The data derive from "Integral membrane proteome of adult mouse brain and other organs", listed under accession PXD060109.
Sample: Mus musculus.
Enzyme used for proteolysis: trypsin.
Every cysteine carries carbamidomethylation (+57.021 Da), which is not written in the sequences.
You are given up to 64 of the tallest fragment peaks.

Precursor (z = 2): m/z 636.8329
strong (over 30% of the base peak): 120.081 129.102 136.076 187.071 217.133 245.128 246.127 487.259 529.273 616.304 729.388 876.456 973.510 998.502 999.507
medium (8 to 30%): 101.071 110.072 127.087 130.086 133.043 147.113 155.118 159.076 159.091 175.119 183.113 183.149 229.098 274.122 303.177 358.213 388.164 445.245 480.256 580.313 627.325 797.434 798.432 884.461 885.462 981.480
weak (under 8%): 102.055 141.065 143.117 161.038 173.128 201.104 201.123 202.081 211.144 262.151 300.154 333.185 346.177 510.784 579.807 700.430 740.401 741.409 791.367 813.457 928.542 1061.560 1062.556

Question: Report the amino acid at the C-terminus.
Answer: That is arginine (R).

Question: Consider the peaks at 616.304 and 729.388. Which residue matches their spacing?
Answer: Peak-to-peak difference 113.084; matches leucine or isoleucine (L/I), residue mass 113.084.

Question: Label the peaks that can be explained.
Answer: imm. E (102.06), imm. F (120.08), a2 (159.08), y1 (175.12), b2 (187.07), b3 (300.15), y3 (303.18), internal LPF (358.21), internal PFLS (445.25), y9^2 (487.26), y5 (529.27), y6 (616.30), y7 (729.39), y8 (876.46), y9 (973.51)

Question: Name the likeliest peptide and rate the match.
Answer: GELPFLSPEGAR (99%)
Likely co-fragmented peptide: CLNSGLFFASR (2+, m/z 636.31): y2 (262.15), b2 (274.12), y3 (333.19), b3 (388.16), y4 (480.26), y5 (627.33), y7 (797.43), y8 (884.46), y9 (998.50)